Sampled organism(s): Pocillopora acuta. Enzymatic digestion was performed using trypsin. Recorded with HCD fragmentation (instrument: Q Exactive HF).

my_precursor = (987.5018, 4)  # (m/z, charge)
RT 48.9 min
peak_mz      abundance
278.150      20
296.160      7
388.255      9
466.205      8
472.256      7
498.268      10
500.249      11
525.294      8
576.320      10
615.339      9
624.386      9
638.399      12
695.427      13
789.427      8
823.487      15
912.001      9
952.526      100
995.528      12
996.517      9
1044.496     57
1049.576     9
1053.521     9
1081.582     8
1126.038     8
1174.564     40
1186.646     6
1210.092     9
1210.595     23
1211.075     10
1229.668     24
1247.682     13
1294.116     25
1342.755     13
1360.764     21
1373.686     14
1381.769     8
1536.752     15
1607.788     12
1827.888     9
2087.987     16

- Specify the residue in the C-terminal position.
  K, that is, lysine.

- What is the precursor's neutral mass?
  Applying (m/z − 1.00728) × 4 yields 3945.978 Da.

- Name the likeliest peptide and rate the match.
  LFIIHAQEPPTIPAAPYPYGYAYYEEWQHLLQK
Match confidence: high, 98%

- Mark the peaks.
  278.150 is int PPT-H2O | 296.160 is int PPT | 388.255 is y3 | 466.205 is int HAQE | 500.249 is int PAAPY | 525.294 is b9²⁺ | 615.339 is b11-H2O²⁺ | 624.386 is b5 | 638.399 is y5 | 695.427 is b6 | 823.487 is b7 | 952.526 is b8 | 1044.496 is y16²⁺ | 1049.576 is b9 | 1081.582 is y8 | 1126.038 is y17²⁺ | 1174.564 is y18²⁺ | 1210.092 is y19²⁺ | 1210.595 is y19²⁺+i | 1229.668 is b11-H2O | 1247.682 is b11 | 1294.116 is y21²⁺ | 1342.755 is b12-H2O | 1360.764 is b12 | 1373.686 is y10 | 1536.752 is y11 | 1607.788 is y12 | 1827.888 is y14 | 2087.987 is y16